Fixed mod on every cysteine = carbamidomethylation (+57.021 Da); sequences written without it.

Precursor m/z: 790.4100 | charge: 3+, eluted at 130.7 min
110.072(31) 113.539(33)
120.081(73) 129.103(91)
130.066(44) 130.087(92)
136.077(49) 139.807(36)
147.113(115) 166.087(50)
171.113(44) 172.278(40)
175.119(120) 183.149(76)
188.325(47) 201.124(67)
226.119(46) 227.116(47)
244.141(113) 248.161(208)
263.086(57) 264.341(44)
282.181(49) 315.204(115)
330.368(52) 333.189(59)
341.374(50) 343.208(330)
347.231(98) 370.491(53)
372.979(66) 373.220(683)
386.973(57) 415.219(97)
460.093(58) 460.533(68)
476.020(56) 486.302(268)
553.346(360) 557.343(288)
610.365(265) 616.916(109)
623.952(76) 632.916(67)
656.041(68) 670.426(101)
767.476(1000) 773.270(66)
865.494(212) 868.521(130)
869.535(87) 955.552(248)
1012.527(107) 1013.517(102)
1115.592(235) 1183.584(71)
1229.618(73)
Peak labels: internal LG 171.113; y1 175.119; b2-NH3 227.116; b2 244.141; internal PLA 282.181; b3 343.208; y3 373.220; y4 486.302; b5 553.346; y5 557.343; b6 610.365; y6 670.426; y7 767.476; b9 865.494; y8 868.521; y9 955.552; b10 1012.527; y10 1115.592; y11 1229.618
Proposed sequence: SRVPLGPSAM[Oxidation]QNCSTPLALPTR (99%)
Modifications: oxidation on M10 | From protein: Kinesin-like protein KIF18B (KIF18B, Q86Y91) | Taxon: Homo sapiens | Measured neutral mass: 2368.208 Da

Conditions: The material is from Homo sapiens. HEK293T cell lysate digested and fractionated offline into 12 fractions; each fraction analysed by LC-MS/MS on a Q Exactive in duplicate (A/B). Sample details: strain: HEK293T; material: cells; method: Q Exactive, data-dependent MS/MS. Digestion protease: trypsin. Fragmentation was done with HCD.